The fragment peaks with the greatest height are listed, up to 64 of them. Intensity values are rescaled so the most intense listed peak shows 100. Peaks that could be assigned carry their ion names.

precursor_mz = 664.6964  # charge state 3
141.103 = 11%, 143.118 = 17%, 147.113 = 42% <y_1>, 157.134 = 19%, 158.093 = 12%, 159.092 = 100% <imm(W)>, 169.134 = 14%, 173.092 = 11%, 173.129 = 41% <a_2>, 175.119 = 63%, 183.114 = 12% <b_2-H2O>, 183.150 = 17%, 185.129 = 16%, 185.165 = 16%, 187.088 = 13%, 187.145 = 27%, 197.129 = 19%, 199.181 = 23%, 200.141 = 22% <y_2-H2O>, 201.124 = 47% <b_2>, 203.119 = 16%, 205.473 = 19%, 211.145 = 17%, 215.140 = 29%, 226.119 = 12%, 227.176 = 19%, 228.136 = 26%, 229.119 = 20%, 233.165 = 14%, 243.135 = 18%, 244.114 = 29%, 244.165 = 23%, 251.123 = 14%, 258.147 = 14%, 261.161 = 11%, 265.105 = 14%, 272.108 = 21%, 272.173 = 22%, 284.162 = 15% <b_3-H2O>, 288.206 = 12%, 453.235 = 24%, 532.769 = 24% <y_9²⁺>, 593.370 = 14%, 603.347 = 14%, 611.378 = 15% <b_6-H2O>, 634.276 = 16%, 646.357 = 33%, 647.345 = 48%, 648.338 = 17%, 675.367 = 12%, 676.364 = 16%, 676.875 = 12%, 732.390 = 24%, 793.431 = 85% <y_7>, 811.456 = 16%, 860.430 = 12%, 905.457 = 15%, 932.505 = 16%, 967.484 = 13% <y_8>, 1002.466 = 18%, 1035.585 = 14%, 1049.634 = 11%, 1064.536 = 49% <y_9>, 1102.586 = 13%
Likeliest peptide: LSTLTLLWPC[Propionamide]PMTFVAK
Confidence: 0.40
Lower-ranked matches: none of these (0.60)
Neutral mass: 1991.067 Da

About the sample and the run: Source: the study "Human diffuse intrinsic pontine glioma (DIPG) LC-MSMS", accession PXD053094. This sample is of Homo sapiens origin. Sample details: material: anti-Flag immunoprecipitate from whole-cell lysate; extract: Flag affinity pull-down, SDS-PAGE gel bands. The protein sample was treated with trypsin for digestion. For these measurements the instrument was Q Exactive HF and fragmentation was done by HCD.